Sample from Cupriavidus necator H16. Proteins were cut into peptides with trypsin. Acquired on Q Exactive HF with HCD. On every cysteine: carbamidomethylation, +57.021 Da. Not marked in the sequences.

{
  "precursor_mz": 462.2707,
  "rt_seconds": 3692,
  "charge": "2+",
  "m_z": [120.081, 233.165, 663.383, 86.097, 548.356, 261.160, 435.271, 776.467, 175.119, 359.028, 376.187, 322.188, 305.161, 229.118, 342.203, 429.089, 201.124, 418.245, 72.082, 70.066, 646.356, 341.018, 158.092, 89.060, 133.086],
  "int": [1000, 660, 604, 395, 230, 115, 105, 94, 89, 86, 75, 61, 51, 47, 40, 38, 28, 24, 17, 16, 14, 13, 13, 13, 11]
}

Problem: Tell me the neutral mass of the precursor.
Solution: The value is 922.527 Da, the product of (m/z − 1.00728) and 2.

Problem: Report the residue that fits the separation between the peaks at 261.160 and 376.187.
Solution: The separation is 115.027, consistent with aspartate (D) at residue mass 115.027.

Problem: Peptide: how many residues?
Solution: Its length is 7 residues.

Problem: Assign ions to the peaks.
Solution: 86.097 immonium L/I, 120.081 immonium F, 158.092 y_1-NH3, 175.119 y_1, 201.124 internal LD-CO, 229.118 internal LD, 233.165 a_2, 261.160 b_2, 305.161 y_2-NH3, 322.188 y_2, 342.203 internal LDL, 376.187 b_3, 418.245 y_3-NH3, 435.271 y_3, 548.356 y_4, 646.356 y_5-NH3, 663.383 y_5, 776.467 y_6

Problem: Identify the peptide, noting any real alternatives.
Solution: FLDLLFR, 99%

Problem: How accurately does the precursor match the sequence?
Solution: m/z calculated: 462.2711. Resulting error: -0.9 ppm.

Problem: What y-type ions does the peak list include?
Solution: y1, y2, y3, y4, y5 and y6.

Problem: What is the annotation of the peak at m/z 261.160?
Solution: That's b_2 at m/z 261.160, in other words the first 2 residues (FL), charge 1+.